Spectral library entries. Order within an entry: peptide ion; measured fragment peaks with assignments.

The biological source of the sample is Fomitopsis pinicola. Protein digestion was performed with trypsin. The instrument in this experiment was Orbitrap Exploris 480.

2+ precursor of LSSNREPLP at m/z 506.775
128.107; 4%
129.102; 15%
130.086; 4%
136.075; 15%
147.113; 8%
149.045; 3%
155.118; 3%
159.091; 4%
167.056; 4%
173.128; 100% (a2)
175.119; 8%
183.149; 2%
197.104; 2%
201.124; 20% (b2)
208.072; 2%
225.098; 13%
226.528; 3%
226.559; 18%
249.160; 13%
262.140; 3%
277.155; 3%
299.061; 3%
300.063; 5%
301.060; 6%
354.141; 5%
374.854; 3%
378.703; 3%
392.704; 3% (b7++)
394.175; 2%
401.986; 4%
402.983; 3%
406.208; 2%
418.036; 3%
419.994; 4%
423.236; 8%
435.245; 9%
448.219; 5%
463.741; 3%
467.226; 3%
538.265; 4%
558.298; 2% (b5)
566.292; 3%
574.262; 2%
584.280; 3%
625.292; 11%
660.356; 4%
671.309; 4%
687.342; 8% (b6)
688.337; 2%
697.360; 3%
726.344; 11%
736.364; 14%
756.398; 2% (a7)
777.346; 3%
784.396; 7% (b7)
789.416; 4%
795.369; 7%
796.354; 3%
812.421; 11% (y7)
813.372; 81%
869.484; 25% (a8)
882.480; 2%
897.476; 24% (b8)
899.460; 12% (y8)
P(correct): 99%

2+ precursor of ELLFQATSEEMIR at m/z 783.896
120.080; 25% (Imm-F)
129.103; 9%
136.076; 5%
149.985; 5%
157.111; 5%
163.162; 5%
175.120; 12% (y1)
193.284; 4%
215.138; 24% (a2)
226.550; 100%
233.165; 5%
243.133; 30% (b2)
285.126; 4%
298.212; 7%
338.208; 7% (b3-H2O)
356.217; 8% (b3)
424.178; 5%
666.503; 5%
764.363; 9% (y6)
865.410; 18% (y7)
866.402; 6%
930.488; 10%
936.437; 24% (y8)
1001.513; 9% (b9-H2O)
1047.493; 9% (y9-NH3)
1064.505; 22% (y9)
1157.611; 7%
1211.582; 17% (y10)
1241.641; 6%
1325.673; 7%
P(correct): 99%

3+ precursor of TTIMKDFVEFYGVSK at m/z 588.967
120.081; 56% (Imm-F)
129.102; 55% (y1-H2O)
130.086; 48% (y1-NH3)
136.064; 11%
136.076; 34% (Imm-Y)
157.098; 27% (int(GV))
175.108; 30% (a2)
185.164; 14%
187.144; 18%
201.124; 10%
203.102; 31% (b2)
217.137; 10%
226.536; 100%
226.568; 80%
234.144; 20% (y2)
390.234; 26% (y4)
532.255; 10%
553.296; 13% (y5)
700.369; 18% (y6)
725.373; 12%
782.389; 12%
829.410; 33% (y7)
1190.582; 13% (y10)
P(correct): 99%

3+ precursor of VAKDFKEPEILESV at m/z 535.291
120.081; 12% (Imm-F)
129.102; 56%
141.102; 10% (b3-H2O++)
143.118; 31% (a2)
159.113; 35%
171.113; 24% (b2)
175.119; 14%
185.165; 100%
187.107; 13% (y2-H2O)
199.072; 7%
199.108; 11% (b4-NH3++)
199.181; 6%
200.140; 11%
205.118; 89% (y2)
213.160; 34%
215.139; 17%
226.557; 43%
227.102; 41%
243.134; 40%
244.131; 8%
298.141; 7%
299.063; 11%
340.186; 24% (int(PEI))
414.236; 12% (b4)
453.271; 6% (int(PEIL))
456.238; 27%
472.238; 14%
491.757; 10%
522.774; 12% (b9++)
527.276; 15%
561.307; 7% (b5)
565.317; 20%
566.294; 10%
576.812; 31%
579.313; 21% (b10++)
579.806; 14%
621.338; 9%
621.861; 7%
622.356; 10%
632.328; 11%
635.856; 7% (b11++)
641.333; 18%
650.326; 8%
661.326; 49%
689.390; 8% (b6)
697.325; 9%
697.874; 38%
698.367; 8%
747.404; 7%
774.410; 41%
800.428; 10% (b7-H2O)
806.414; 21%
818.442; 13% (b7)
911.468; 39%
931.519; 8%
943.478; 10%
982.503; 24%
987.513; 12%
1044.523; 14% (b9)
1053.548; 26%
1058.548; 7%
1100.596; 6%
1152.608; 10%
1157.615; 18% (b10)
P(correct): 99%